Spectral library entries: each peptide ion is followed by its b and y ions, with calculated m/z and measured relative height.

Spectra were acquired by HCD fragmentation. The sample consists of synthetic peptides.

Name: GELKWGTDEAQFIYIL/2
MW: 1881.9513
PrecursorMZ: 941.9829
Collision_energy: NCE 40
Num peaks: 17
132.102 13 y1
187.071 98 b2
245.186 75 y2
300.155 54 b3
428.250 30 b4
508.738 39 b9^2
544.256 20 b10^2
608.286 9 b11^2
614.330 62 b5
671.351 34 b6
681.820 17 b12^2
772.399 16 b7
887.426 65 b8
1016.468 77 b9
1087.505 72 b10
1215.564 100 b11
1362.632 36 b12

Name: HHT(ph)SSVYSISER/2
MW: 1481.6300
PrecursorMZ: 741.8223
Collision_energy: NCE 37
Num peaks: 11
175.119 23 y1
275.125 100 b2
304.162 3 y2
391.194 6 y3
504.278 5 y4
591.310 9 y5
673.293 8 y11^2
754.373 13 y6
853.441 10 y7
940.473 16 y8
1027.505 69 y9

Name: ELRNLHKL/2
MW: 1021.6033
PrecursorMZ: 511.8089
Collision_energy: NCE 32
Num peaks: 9
260.197 49 y2
382.214 14 b6^2
397.256 9 y3
399.235 3 b3
446.262 100 b7^2
447.288 7 y7^2
513.278 10 b4
626.362 37 b5
763.421 92 b6

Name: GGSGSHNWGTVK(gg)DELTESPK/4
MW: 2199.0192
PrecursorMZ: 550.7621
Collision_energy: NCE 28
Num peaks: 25
115.050 27 b2
147.113 13 y1
202.082 7 b3
244.166 21 y2
281.148 12 y5^2
331.198 23 y3
337.690 4 y6^2
420.673 3 b9^2
460.240 29 y4
561.288 100 y5
580.793 40 y9^2
630.328 28 y10^2
647.982 9 y16^3
666.989 19 y17^3
674.372 36 y6
680.851 20 y11^2
695.999 41 y18^3
709.362 22 y12^2
763.835 10 b14^2
802.402 16 y13^2
803.415 22 y7
918.441 42 y8
941.386 5 b10
1040.454 4 b11
1160.579 10 y9

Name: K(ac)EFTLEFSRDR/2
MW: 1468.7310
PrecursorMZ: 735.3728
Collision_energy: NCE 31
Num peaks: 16
175.119 100 y1
290.146 5 y2
300.155 72 b2
340.677 5 y5^2
447.224 25 b3
461.741 5 y7^2
512.265 4 y8^2
548.271 6 b4
585.799 80 y9^2
650.320 6 y10^2
680.347 23 y5
809.390 5 y6
922.474 5 y7
1023.522 6 y8
1170.590 63 y9
1295.627 77 b10

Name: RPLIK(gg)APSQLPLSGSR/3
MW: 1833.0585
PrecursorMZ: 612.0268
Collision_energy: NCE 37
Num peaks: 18
175.119 7 y1
308.674 8 y6^2
319.172 3 y3
367.245 3 b3
406.204 20 y4
480.329 12 b4
489.298 2 b8^2
519.289 10 y5
553.327 4 b9^2
616.341 100 y6
722.467 7 b5
729.425 14 y7
793.504 17 b6
857.484 9 y8
944.516 7 y9
977.589 2 b8
1041.569 12 y10
1105.648 6 b9

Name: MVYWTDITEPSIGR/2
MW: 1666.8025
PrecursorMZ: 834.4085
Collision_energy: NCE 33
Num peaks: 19
175.119 8 y1
231.116 73 b2
232.140 12 y2
345.224 3 y3
394.180 35 b3
432.257 2 y4
529.309 100 y5
580.259 8 b4
658.352 22 y6
681.307 4 b5
759.400 73 y7
796.333 3 b6
872.484 46 y8
909.417 1 b7
987.511 56 y9
1088.558 98 y10
1274.638 45 y11
1437.701 23 y12
1536.769 1 y13